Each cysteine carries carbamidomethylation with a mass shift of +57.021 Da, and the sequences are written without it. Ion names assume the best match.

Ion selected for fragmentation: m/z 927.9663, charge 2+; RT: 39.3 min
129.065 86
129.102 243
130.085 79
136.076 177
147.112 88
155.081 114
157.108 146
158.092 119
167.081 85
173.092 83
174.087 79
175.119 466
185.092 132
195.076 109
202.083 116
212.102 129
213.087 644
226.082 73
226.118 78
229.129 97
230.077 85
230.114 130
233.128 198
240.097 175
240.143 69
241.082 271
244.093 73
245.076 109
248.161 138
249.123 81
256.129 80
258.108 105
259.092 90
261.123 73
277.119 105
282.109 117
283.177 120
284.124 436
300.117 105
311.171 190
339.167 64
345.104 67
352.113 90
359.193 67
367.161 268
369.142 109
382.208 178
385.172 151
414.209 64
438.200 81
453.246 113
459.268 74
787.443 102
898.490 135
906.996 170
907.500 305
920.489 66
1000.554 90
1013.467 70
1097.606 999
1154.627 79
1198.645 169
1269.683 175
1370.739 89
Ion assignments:
ion	m/z
y1	175.12
y5	459.27
y9	787.44
y12	1000.55
y13	1097.61
y14	1198.65
y15	1269.68
y16	1370.74
b2	202.08
y1-H2O	157.11
y1-NH3	158.09
y2-NH3	229.13
b3-NH3	282.11
a2	174.09
internal PGG	212.10
internal AAS	230.11
internal TPG	256.13
internal PDA	284.12
internal SPD	300.12
internal PGGV	311.17
internal PGGVA	382.21
internal PDAT	385.17
internal PGGVAA	453.25
Best candidate: NSPDATATPGGVAASVAAAAR
Confidence: 90%
Calculated mass: 1853.9232 Da | Precursor error: -2.8 ppm | Bond coverage: 9 of 20 | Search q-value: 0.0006 | Residues whose order the peaks leave open: N1-S2, P3-A5, G10-V12, A13-V16

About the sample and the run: Protein cleavage by trypsin. Fragmentation was done with HCD.